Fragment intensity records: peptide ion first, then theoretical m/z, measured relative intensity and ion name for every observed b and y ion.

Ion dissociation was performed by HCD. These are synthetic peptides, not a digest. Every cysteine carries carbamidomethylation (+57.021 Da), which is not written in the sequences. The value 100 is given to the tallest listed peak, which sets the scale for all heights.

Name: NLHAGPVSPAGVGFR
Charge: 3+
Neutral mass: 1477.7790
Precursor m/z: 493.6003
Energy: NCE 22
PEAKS
1001.516,2 b11
944.495,1 b10
790.421,7 y8
776.405,33 b8
703.389,32 y7
689.373,19 b7
626.333,1 y13++
606.336,15 y6
550.796,2 b12++
535.299,31 y5
501.262,3 b11++
478.277,4 y4
472.751,5 b10++
437.233,8 b9++
436.230,3 b4
395.714,22 y8++
388.706,15 b8++
379.209,11 y3
365.193,2 b3
352.198,100 y7++
345.190,3 b7++
322.187,1 y2
303.672,1 y6++
295.656,3 b6++
239.642,1 y4++
175.119,1 y1
$$$$

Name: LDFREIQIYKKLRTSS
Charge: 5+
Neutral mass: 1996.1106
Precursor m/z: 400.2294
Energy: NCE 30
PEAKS
982.568,24 y8
902.473,3 b7
819.505,40 y7
691.410,100 y6
668.901,4 y11++
661.330,37 b5
612.359,29 y10++
590.340,16 y14+++
563.315,71 y5
548.330,79 y9++
541.318,27 y13+++
491.788,87 y8++
450.231,23 y4
446.270,5 y11+++
410.256,41 y7++
346.208,10 y6++
331.169,3 b5++
229.118,12 b2
193.082,4 y2
106.050,18 y1
$$$$

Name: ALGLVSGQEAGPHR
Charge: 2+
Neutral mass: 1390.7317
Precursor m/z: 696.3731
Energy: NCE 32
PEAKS
1207.618,10 y12
1037.512,50 y10
938.444,100 y9
851.412,44 y8
794.390,6 y7
666.332,8 y6
604.313,8 y12++
537.289,17 y5
519.260,12 y10++
469.726,6 y9++
466.252,10 y4
355.234,14 b4
242.150,57 b3
185.128,20 b2
175.119,19 y1
$$$$

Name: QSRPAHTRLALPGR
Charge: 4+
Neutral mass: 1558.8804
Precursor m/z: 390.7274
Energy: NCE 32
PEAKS
693.392,2 b13++
626.398,11 y6
594.852,27 y11++
559.812,9 b10++
546.325,18 y10++
540.289,5 b5
524.294,5 b9++
513.314,16 y5
510.807,23 y9++
477.948,26 y13+++
469.252,2 b4
467.752,3 b8++
448.937,4 y12+++
442.277,53 y4
396.904,5 y11+++
391.753,3 y7++
340.874,6 y9+++
329.193,100 y3
312.170,19 b8+++
232.140,20 y2
175.119,44 y1
165.100,21 y3++
$$$$

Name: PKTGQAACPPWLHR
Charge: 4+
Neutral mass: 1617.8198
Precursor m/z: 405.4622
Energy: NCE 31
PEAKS
965.477,2 y7
814.388,6 b8
805.447,38 y6
708.394,78 y5
654.357,15 b7
611.341,48 y4
583.320,12 b6
512.283,6 b5
483.242,11 y7++
465.231,1 y12+++
456.224,3 b9++
425.262,63 y3
407.697,17 b8++
403.227,100 y6++
354.701,51 y5++
327.682,7 b7++
327.203,1 b3
322.497,2 y7+++
312.178,35 y2
306.174,3 y4++
292.164,6 b6++
269.154,4 y6+++
256.645,1 b5++
226.155,12 b2
213.135,4 y3++
175.119,33 y1
156.593,4 y2++
$$$$

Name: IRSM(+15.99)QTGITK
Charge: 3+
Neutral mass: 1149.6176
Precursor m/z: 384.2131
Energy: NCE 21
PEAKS
790.388,6 b7
647.372,15 y6
632.318,18 b5
519.314,48 y5
504.260,32 b4
502.763,6 b9++
441.223,9 y8++
418.266,100 y4
395.697,2 b7++
367.187,34 b6++
361.245,9 y3
316.663,15 b5++
270.192,23 b2
260.160,10 y5++
252.634,14 b4++
248.160,29 y2
147.113,14 y1
$$$$

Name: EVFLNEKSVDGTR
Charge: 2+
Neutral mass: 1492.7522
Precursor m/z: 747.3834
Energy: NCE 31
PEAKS
1265.648,20 y11
1161.579,14 b10
1118.580,33 y10
1046.552,1 b9
1005.496,78 y9
891.453,36 y8
762.410,49 y7
732.356,7 b6
682.862,10 y12++
634.315,49 y6
633.328,100 y11++
603.314,6 b5
559.794,38 y10++
547.283,8 y5
503.252,18 y9++
489.271,6 b4
448.215,11 y4
376.187,41 b3
333.188,65 y3
229.118,40 b2
175.119,11 y1
$$$$

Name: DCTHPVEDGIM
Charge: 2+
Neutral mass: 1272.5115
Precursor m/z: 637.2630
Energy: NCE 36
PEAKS
1124.468,8 b10
1011.384,49 b9
998.461,1 y9
954.362,7 b8
839.335,7 b7
760.355,1 y7
710.293,11 b6
611.224,3 b5
514.171,40 b4
506.195,2 b9++
477.685,2 b8++
420.171,1 b7++
377.113,1 b3
355.650,1 b6++
276.065,4 b2
263.142,6 y2
150.058,100 y1
$$$$

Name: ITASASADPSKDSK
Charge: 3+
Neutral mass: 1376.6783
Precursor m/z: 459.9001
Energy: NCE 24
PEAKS
776.378,2 y7
661.352,6 y6
632.804,73 y13++
582.281,100 y12++
572.778,4 b12++
546.762,18 y11++
503.246,7 y10++
467.727,6 y9++
424.211,3 y8++
388.693,1 y7++
331.179,6 y6++
234.145,15 y2
215.139,24 b2
147.113,3 y1
$$$$

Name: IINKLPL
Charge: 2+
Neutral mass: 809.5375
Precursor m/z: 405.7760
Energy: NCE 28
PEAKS
697.461,8 y6
679.450,1 b6
584.377,17 y5
582.397,11 b5
469.313,64 b4
349.234,1 y6++
342.239,24 y3
341.218,4 b3
229.155,100 y2
227.175,25 b2
132.102,2 y1
$$$$

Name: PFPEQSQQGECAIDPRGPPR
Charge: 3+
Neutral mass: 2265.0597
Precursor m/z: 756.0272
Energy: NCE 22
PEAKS
1587.674,12 b14
1011.477,100 y18++
962.950,5 y17++
942.432,2 b8
898.429,11 y16++
834.400,12 y15++
790.884,4 y14++
726.854,6 y13++
679.400,12 y6
662.825,8 y12++
599.282,2 b5
569.793,2 y10++
471.224,3 b4
397.717,1 y7++
340.204,87 y6++
245.128,32 b2
$$$$

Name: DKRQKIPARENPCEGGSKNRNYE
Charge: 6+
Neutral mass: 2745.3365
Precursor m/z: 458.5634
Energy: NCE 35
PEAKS
1024.481,1 y9
910.438,2 y7
823.406,4 y6
769.468,10 b6
695.311,19 y5
668.876,29 b11++
657.281,8 y11++
656.384,14 b5
611.854,5 b10++
581.268,6 y4
577.265,33 y10++
531.947,2 b13+++
528.289,3 b4
512.744,63 y9++
478.604,10 b12+++
470.874,18 y12+++
469.283,5 b8++
455.723,7 y7++
446.253,99 b11+++
433.764,2 b7++
412.206,5 y6++
408.239,11 b10+++
400.230,1 b3
385.238,100 b6++
365.224,1 b9+++
328.696,22 b5++
311.124,5 y2
257.161,1 b6+++
244.129,1 b2
148.060,16 y1
$$$$

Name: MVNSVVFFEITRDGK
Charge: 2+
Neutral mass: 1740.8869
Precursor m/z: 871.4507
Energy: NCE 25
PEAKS
1310.710,12 y11
1211.642,72 y10
1112.573,42 y9
965.505,15 y8
818.437,100 y7
798.398,13 b14++
756.396,36 y13++
689.394,17 y6
630.328,20 b6
576.310,24 y5
531.260,13 b5
345.159,15 b3
204.134,14 y2
147.113,9 y1
$$$$

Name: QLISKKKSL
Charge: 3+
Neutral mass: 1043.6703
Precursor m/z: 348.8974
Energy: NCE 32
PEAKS
803.535,5 y7
690.451,74 y6
603.419,20 y5
475.324,66 y4
458.813,3 y8++
457.295,41 b8++
413.779,4 b7++
402.271,35 y7++
347.229,35 y3
345.729,100 y6++
302.213,10 y5++
242.150,2 b2
219.134,19 y2
132.102,28 y1
$$$$